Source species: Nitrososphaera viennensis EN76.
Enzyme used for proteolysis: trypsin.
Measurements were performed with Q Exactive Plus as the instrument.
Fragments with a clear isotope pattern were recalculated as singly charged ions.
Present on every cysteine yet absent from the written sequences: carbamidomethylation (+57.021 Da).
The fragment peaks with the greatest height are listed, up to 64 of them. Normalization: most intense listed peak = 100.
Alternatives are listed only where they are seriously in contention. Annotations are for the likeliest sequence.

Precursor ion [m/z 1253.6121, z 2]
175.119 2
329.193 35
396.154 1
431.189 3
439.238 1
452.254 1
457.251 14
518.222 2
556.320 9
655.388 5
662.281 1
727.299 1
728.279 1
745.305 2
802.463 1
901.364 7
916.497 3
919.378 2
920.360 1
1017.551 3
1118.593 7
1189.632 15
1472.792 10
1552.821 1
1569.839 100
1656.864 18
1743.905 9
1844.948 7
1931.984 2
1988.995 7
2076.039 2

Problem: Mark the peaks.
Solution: y1 +R = 175.119; y3 +PG = 329.193; y4 +Q = 457.251; y5 +V = 556.320; y6 +V = 655.388; y7 +F = 802.463; y8 +N = 916.497; y9 +T = 1017.551; y10 +T = 1118.593; y11 +A = 1189.632; y14 +PSV = 1472.792; y15 +P = 1569.839; y16 +S = 1656.864; y17 +S = 1743.905; y18 +T = 1844.948; y19 +S = 1931.984; y20 +G = 1988.995; y21 +S = 2076.039; b5 = 431.189; b6 +S = 518.222; b8 +GS = 662.281; y4-18 = 439.238; y15-17 = 1552.821; b9-18 = 745.305; b11-18 = 919.378; b11-17 = 920.360; internal-PPSVA = 452.254

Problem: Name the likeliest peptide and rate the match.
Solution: {"STGNASGSTSSPPSVATTNFVVQPGR": 0.99}

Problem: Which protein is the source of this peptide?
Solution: Putative TldD/pmbA family protein (NVIE_011710, A0A060HFP3), residues 325 to 350.

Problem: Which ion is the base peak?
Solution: The peak at m/z 1569.839 is assigned to y15, which represents the last 15 residues (PPSVATTNFVVQPGR), charge 1+.

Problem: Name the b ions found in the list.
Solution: b5, b6 and b8.